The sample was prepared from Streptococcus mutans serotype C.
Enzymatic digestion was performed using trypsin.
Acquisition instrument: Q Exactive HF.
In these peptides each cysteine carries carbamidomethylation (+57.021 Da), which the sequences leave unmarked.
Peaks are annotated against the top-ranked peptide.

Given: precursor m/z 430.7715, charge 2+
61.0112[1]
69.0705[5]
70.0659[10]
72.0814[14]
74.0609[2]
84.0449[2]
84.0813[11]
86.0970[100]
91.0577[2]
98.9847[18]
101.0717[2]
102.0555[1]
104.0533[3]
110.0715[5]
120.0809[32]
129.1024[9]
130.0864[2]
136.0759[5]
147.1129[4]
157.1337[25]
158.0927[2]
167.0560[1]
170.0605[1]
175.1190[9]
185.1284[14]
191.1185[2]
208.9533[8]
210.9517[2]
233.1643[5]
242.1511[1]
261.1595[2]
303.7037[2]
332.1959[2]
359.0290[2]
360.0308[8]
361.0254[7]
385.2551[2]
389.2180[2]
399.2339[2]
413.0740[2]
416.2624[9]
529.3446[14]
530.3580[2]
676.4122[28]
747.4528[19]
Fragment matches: y(1)+ +R 175.12, y(3)+ +QL 416.26, y(4)+ +L 529.34, y(5)+ +F 676.41, y(6)+ +A 747.45, b(2)+ +IA 185.13, b(3)+ +F 332.20, y(1)-NH3+ 158.09, y(3)-NH3+ 399.23, a(2)+ 157.13, int. FL-CO 233.16, int. LQ 242.15, int. FL 261.16, int. FLQ 389.22, immonium Q-NH3 84.04, immonium L/I 86.10, immonium Q 101.07, immonium F 120.08
What it could be:
1. IAFLQLR: high, 99%
PTMs: none; Chemical formula: C41H69N11O9; Calculated monoisotopic mass: 859.5280 Da; Precursor error: +0.6 ppm; Share of listed intensity explained: 67%; Cleavages seen: 5 of 6; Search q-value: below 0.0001; Protein match: Asparagine--tRNA ligase (asnS, Q8DTM2); Taxon: Streptococcus mutans; Order not fixed by the main ion series: Q5-L6